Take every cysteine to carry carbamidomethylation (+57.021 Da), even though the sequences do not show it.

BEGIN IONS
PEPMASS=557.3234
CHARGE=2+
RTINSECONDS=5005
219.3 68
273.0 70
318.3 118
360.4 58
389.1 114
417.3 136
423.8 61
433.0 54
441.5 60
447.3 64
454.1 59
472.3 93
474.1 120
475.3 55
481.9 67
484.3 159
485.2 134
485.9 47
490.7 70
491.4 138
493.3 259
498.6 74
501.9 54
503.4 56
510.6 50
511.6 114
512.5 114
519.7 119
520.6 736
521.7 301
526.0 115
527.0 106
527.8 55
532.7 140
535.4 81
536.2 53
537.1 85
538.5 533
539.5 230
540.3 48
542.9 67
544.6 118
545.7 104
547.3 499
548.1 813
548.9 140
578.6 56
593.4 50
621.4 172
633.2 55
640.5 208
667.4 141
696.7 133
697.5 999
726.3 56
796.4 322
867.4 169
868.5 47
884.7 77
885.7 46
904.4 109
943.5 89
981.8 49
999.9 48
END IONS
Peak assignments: 493.3 -> y5, 640.5 -> y6, 697.5 -> y7, 796.4 -> y8, 472.3 -> y9^2, 318.3 -> b3, 417.3 -> b4, 621.4 -> b6, 904.4 -> b9, 593.4 -> a6, 943.5 -> y9 or b10-18, 548.1 -> parent-18^2
Proposed peptides:
* IGFVGFPSVGK[Label:13C(6)]: 99%
Calculated mass: 1112.6326 Da
Precursor mass error: -0.3 ppm
Backbone bonds with an ion: 6 of 10
From protein: Developmentally-regulated GTP-binding protein 1 (Drg1, P32233)
Residues: 67-77
Species: Mus musculus
Residues whose order the peaks leave open: I1-G2, P7-V9, G10-K11

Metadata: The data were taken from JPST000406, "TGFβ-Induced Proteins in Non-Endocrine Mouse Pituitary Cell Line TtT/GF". Sample: Mus musculus. TtT/GF cells SILAC-labelled (light Arg/Lys vs 13C6 Arg/Lys); vehicle (light) mixed with TGFβ or SB431542 (heavy) samples; proteins fractionated into about 24 fractions; LC-MS/MS on LTQ Orbitrap. Conditions of this sample: strain: TtT/GF; material: cultured cells; silac mix: vehicle (light) and SB431542 TGFβ receptor I inhibitor (heavy); fraction: fraction 22. Digestion protease: trypsin. These spectra were measured on LTQ Orbitrap. Fragment masses are of low resolution, good to about 0.5 m/z.